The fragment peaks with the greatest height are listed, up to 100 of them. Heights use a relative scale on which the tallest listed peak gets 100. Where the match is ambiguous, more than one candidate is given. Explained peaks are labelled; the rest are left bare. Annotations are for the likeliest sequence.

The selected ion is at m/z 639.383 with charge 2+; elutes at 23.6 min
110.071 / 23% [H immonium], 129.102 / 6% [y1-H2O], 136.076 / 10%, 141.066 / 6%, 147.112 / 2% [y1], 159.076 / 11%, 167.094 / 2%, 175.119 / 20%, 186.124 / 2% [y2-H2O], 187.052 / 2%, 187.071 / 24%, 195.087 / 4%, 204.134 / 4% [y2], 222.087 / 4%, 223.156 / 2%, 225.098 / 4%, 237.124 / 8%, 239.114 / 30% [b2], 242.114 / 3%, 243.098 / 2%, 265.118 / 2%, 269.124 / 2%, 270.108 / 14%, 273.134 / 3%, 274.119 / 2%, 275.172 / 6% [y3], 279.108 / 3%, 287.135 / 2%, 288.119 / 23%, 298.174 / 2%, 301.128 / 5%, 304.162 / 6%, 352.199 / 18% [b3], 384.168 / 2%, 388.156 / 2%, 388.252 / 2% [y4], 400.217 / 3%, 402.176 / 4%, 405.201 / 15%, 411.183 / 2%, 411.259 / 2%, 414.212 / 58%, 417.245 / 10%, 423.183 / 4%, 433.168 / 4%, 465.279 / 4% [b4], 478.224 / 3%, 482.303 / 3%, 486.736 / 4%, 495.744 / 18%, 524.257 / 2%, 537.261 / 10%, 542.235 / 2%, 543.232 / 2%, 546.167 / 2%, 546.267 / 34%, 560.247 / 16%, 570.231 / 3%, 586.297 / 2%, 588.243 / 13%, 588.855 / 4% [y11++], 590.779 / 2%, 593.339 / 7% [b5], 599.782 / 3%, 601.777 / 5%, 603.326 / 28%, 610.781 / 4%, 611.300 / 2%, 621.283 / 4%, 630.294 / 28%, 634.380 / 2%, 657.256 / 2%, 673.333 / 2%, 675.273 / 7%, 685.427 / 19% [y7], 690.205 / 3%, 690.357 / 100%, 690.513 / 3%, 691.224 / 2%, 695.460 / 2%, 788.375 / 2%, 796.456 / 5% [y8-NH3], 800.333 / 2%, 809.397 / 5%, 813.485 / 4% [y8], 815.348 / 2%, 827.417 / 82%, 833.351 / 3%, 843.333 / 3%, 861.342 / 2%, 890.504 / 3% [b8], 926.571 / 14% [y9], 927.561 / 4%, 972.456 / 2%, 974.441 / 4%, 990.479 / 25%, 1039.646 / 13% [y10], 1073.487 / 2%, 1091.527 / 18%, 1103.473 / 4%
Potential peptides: {"THILQPSLIAGK": "high"}
PTMs: none
Elemental formula: C58H100N16O16
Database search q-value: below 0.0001
Taxon: Cellulophaga lytica
Order not shown by the fragments: P6-L8
Apparently also in the isolation window: GETYHSWLER, 2+, precursor 639.30. Ions: y1 175.119, b2 187.071, b3 288.119, y2 304.162, y3 417.245, b5 588.243, y4 603.326, b6 675.273, y5 690.357, y6 827.417, b8 974.441, y7 990.479, y8 1091.527, b9 1103.473

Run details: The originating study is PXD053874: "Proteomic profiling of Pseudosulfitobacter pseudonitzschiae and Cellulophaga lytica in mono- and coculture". The study covers Cellulophaga lytica and Pseudosulfitobacter pseudonitzschiae. Experimental condition: material: cells from agar colonies; medium: RMAR agar (1.2% agar). Protease for the digest: trypsin. Note that the data were acquired on Orbitrap Exploris 480 with HCD fragmentation.